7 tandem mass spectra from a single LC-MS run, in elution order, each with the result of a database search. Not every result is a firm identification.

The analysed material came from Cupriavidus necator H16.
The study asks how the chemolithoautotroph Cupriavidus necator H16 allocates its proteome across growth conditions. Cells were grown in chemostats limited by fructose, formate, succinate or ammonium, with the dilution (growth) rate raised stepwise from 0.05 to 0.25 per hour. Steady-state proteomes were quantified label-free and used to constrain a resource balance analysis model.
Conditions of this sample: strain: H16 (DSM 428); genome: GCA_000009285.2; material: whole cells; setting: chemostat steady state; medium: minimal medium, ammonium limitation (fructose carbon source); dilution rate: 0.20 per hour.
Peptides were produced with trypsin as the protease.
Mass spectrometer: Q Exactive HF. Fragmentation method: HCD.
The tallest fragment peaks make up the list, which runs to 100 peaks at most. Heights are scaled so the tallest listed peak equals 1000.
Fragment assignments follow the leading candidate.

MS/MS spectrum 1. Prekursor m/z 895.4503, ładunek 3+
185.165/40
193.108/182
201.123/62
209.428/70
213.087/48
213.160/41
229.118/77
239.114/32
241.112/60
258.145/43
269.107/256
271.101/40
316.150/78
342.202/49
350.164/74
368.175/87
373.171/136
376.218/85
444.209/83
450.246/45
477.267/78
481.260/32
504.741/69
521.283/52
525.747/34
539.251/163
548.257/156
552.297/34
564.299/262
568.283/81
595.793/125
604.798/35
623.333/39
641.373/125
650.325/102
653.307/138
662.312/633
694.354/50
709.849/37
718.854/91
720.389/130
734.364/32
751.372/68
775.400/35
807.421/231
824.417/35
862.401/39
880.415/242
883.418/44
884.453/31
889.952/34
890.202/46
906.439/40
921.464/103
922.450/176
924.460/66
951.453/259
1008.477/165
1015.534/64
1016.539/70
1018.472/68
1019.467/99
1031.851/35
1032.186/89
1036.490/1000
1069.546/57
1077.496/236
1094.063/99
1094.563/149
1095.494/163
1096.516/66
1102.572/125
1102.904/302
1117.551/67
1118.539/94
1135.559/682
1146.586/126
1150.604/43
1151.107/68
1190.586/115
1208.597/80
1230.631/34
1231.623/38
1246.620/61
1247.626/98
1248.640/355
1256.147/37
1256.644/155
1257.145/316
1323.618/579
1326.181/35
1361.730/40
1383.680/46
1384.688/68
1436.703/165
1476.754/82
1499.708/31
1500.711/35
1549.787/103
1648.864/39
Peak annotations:
1036.490  y10
1135.559  y11
662.312  b14^2
1323.618  b14
1248.640  y12
564.299  y5
951.453  b10
880.415  b9
1077.496  b12-18
807.421  y8
922.450  y9
1008.477  b11
1436.703  b15
539.251  b12-18^2
548.257  b12^2
653.307  b14-18^2
373.171  internal-GSID
720.389  y7
595.793  b13-18^2
1190.586  b13-18
1549.787  b16
650.325  b7
1019.467  y10-17
1118.539  y11-17
718.854  b15^2
376.218  y3
1476.754  y14
568.283  y11^2
1208.597  b13
316.150  internal-SID
477.267  y4
229.118  internal-ID
504.741  b11^2
1018.472  y10-18
751.372  b8
1117.551  y11-18
201.123  internal-SI
521.283  b6
342.202  internal-IDI
450.246  b5
258.145  y2-17
213.160  internal-LV
1361.730  y13
185.165  internal-LV-28
862.401  b9-18
1648.864  b17
1231.623  y12-17
709.849  b15-18^2
775.400  b16^2
604.798  b13^2
1230.631  y12-18
Best hit: AAVAHAETEAGSIDILVNN[+0.9840]SGVSTTQK (confidence 75%); alternatively AAVAHAETEAGSIDILVN[+0.9840]NSGVSTTQK (confidence 25%)

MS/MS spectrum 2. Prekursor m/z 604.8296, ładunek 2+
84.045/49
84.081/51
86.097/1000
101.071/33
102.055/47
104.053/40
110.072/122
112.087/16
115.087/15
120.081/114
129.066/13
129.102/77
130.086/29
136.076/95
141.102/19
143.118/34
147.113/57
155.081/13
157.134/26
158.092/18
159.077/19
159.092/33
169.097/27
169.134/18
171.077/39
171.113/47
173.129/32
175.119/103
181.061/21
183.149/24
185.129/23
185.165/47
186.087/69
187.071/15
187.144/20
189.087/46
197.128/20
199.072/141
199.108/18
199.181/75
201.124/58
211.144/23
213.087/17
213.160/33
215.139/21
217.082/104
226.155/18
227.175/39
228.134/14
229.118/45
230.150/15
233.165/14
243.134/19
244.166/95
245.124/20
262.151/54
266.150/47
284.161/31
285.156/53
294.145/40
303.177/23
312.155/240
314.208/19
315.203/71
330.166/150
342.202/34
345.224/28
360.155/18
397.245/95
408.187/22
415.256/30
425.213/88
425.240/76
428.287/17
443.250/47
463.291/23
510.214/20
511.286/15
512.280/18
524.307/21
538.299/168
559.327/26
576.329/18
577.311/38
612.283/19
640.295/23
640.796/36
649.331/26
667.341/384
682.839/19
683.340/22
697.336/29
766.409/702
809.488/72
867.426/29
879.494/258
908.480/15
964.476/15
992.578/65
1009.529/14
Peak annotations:
86.097  imm L/I
766.409  y6
667.341  y5
879.494  y7
312.155  b3-18
538.299  y4
330.166  b3
199.072  b2-18
217.082  b2
175.119  y1
136.076  imm Y
425.213  y3
425.240  b4-18
199.181  internal-LI-28
992.578  y8
201.124  internal-SL
262.151  y2
84.045  imm E-18
102.055  a1
185.165  internal-IV-28
443.250  b4
189.087  a2
229.118  internal-VE
227.175  internal-LI
342.202  internal-IVE
213.160  internal-IV
173.129  internal-SL-28
415.256  a4
649.331  y5-18
408.187  y3-17
524.307  b5-18
215.139  internal-EL-28
245.124  y2-17
243.134  internal-EL
314.208  internal-SLI
158.092  y1-17
112.087  imm R-17
Best hit: ESLIVELYSR (confidence 99%)
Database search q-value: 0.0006; Specificity: one end was not made by the enzyme

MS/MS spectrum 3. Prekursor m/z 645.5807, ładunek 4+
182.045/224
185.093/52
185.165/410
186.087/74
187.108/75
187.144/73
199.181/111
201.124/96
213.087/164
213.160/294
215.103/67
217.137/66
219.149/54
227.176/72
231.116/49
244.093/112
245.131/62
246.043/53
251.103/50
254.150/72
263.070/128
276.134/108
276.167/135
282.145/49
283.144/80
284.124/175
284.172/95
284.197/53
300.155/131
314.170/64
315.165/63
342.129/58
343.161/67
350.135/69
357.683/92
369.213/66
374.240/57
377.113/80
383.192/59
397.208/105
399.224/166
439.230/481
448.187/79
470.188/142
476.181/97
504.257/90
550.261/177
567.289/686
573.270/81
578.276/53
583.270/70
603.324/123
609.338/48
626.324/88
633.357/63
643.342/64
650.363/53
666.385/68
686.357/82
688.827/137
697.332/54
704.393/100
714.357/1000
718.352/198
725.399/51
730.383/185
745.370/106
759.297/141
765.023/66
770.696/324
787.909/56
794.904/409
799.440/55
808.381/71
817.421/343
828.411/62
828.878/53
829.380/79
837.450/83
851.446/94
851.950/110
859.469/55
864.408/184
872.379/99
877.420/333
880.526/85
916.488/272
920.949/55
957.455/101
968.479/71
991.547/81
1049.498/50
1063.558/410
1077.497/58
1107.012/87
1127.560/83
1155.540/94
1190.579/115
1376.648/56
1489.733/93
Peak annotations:
714.357  y5
567.289  y4
439.230  y3
185.165  a2
794.904  b14^2
877.420  y6
213.160  b2
550.261  y4-17
399.224  b4
276.167  y2
300.155  internal-LAD
851.950  b15^2 13C
851.446  b15^2
357.683  y5^2
350.135  internal-DYA
697.332  y5-17
284.197  b3
Best hit: VLADIFTHKVDYADLYFQYTR with an M+1 precursor (confidence 90%)
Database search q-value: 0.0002

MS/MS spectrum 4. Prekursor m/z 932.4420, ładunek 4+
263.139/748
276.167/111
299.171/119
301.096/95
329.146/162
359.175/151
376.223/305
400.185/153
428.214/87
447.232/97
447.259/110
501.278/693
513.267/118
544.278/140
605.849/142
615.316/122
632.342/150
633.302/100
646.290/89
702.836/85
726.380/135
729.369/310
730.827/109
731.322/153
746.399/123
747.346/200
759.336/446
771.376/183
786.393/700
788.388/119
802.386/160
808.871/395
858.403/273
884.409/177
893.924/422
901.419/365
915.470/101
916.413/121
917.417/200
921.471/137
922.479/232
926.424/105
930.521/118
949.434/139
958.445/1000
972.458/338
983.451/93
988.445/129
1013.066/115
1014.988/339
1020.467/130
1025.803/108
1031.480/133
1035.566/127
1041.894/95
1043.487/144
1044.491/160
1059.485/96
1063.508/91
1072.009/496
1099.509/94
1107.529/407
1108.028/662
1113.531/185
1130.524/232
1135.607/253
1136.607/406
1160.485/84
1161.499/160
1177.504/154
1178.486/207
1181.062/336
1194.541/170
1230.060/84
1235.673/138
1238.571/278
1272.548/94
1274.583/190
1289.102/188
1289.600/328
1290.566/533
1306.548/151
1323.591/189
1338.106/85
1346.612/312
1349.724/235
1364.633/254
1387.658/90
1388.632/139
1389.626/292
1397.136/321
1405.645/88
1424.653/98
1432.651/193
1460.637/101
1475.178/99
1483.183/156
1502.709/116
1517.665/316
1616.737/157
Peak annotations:
958.445  y16^2
263.139  b2
1108.028  y19^2 13C
1072.009  y18^2
759.336  y12^2
893.924  y15^2
1107.529  y19^2
808.871  y13^2
1014.988  y17^2
1181.062  y20^2
1289.600  y22^2 13C
1397.136  y24^2
1517.665  y12
1346.612  y23^2
376.223  b3
1238.571  y21^2
858.403  y14^2
1364.633  b13
747.346  y6
1432.651  y25^2
1323.591  y10
1289.102  y22^2
884.409  y7
1194.541  y9
1616.737  y13
1483.183  y26^2
731.322  y11^2 13C
1306.548  y10-17
632.342  b6
544.278  b5-17
949.434  y16-18^2
1388.632  y24-17^2
1031.480  y8
615.316  b6-17
299.171  internal-LAN
447.259  b4
730.827  y11^2
1460.637  y11
447.232  y4
428.214  internal-ANIE
1338.106  y23-17^2
1230.060  y21-17^2
Best hit: YVLANAQTATDTDFANIEAVVGHEYFHNWTGNR with an M+2 precursor (confidence 99%)
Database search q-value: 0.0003

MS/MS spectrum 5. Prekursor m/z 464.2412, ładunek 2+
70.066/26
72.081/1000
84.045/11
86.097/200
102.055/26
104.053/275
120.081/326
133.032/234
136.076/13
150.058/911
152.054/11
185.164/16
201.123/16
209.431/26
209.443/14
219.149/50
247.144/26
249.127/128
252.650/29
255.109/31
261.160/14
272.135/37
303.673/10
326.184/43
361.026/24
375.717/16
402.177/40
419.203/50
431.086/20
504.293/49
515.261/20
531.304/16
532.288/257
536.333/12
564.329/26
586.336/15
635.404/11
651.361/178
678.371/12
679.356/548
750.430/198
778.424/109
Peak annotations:
72.081  imm V
150.058  y1
679.356  b5
120.081  imm F
104.053  imm M
532.288  b4
86.097  imm L/I
750.430  a6
651.361  a5
249.127  y2
778.424  b6
219.149  internal-FV-28
419.203  b3
504.293  a4
402.177  b3-17
272.135  b2
255.109  b2-17
564.329  internal-RFLF
247.144  internal-FV
515.261  b4-17
261.160  internal-FL
Best hit: DRFLFVM (confidence 95%)
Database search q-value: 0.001; Specificity: one end was not made by the enzyme

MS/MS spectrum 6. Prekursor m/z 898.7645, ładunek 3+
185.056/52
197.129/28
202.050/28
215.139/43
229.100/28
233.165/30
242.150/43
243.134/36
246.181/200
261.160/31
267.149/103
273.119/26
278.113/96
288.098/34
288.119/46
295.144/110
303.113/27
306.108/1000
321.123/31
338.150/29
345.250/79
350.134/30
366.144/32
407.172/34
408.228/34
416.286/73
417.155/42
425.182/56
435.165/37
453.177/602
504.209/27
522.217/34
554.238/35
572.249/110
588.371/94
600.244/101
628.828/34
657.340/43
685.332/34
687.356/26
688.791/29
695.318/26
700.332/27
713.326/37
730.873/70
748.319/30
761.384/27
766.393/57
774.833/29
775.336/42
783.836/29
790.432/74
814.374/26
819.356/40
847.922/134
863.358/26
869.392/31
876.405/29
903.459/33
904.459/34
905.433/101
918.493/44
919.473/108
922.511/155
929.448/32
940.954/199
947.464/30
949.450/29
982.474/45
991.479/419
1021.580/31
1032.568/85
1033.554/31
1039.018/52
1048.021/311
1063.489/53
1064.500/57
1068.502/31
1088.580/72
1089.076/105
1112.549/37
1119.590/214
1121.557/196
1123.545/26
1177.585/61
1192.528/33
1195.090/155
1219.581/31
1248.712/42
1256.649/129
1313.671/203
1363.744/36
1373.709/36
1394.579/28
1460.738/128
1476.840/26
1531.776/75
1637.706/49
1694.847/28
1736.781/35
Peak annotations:
306.108  b2
453.177  b3
991.479  y19^2
1048.021  y20^2
1119.590  y11
1313.671  y13
246.181  y2
940.954  y18^2
1121.557  y21^2
1195.090  y22^2
847.922  y16^2
1256.649  y12
1460.738  y14
295.144  internal-FF
572.249  a4
919.473  y9
267.149  internal-FF-28
600.244  b4
905.433  y17^2
278.113  a2
588.371  y6
345.250  y3
1531.776  y15
790.432  y8
416.286  y4
730.873  y14^2
766.393  y15^2
425.182  a3
1039.018  y20-18^2
288.119  internal-TAD
982.474  y19-18^2
657.340  y13^2
215.139  internal-LT
242.150  internal-AAV
435.165  b3-18
1112.549  y21-18^2
713.326  b5
243.134  internal-LE
628.828  y12^2
685.332  a5
408.228  internal-FFL
288.098  b2-18
366.144  internal-W[+31.9898]F
261.160  internal-FL
350.134  internal-ADY
233.165  internal-FL-28
338.150  internal-W[+31.9898]F-28
197.129  internal-LT-18
1694.847  y16
695.318  b5-18
814.374  b6
Best hit: SW[+31.9898]FFLTADYAFGHSLESDTAAVVK (confidence 90%)
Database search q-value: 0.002

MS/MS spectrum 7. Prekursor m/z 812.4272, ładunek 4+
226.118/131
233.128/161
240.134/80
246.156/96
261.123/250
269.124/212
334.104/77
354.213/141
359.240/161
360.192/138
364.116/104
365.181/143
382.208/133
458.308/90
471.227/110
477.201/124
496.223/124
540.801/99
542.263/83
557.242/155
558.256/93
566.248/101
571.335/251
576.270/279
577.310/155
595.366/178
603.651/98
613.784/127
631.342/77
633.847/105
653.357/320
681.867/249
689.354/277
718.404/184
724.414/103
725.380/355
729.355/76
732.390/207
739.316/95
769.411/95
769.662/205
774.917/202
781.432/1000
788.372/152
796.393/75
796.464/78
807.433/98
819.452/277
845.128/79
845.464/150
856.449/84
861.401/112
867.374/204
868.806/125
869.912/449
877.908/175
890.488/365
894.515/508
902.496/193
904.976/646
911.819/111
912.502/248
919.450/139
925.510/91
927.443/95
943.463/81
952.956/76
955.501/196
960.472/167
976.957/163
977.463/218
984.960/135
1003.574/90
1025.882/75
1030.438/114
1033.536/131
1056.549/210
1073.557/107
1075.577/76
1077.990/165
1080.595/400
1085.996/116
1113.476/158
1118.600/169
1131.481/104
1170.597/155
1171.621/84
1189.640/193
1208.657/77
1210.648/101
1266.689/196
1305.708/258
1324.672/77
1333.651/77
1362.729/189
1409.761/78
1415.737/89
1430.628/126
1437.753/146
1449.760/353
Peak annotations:
781.432  y7
904.976  y16^2
894.515  y8
1080.595  y9
725.380  y13^2
1449.760  y13
653.357  y11^2
1305.708  y11
261.123  internal-PY
681.867  y12^2
269.124  b3
769.662  y27^4 13C
774.917  y14^2
955.501  y25^3
1362.729  y12
595.366  y5
233.128  internal-PY-28
359.240  y3
845.464  y22^3 13C
1437.753  b13
365.181  b4-17
354.213  a4
360.192  internal-PYV
382.208  b4
226.118  internal-PQ
868.806  y23^3
496.223  b5-17
911.819  y24^3
471.227  internal-PLME
724.414  y6
540.801  y9^2
603.651  y16^3
807.433  y21^3
246.156  y2
769.411  y27^4
458.308  y4
856.449  y15^2
542.263  internal-PLMEA
845.128  y22^3
1409.761  a13
1208.657  y10
1324.672  b12
Best hit: GNPLMEAILDRNLPYVSGPQWLGEHVLAR with an M+1 precursor (confidence 99%)
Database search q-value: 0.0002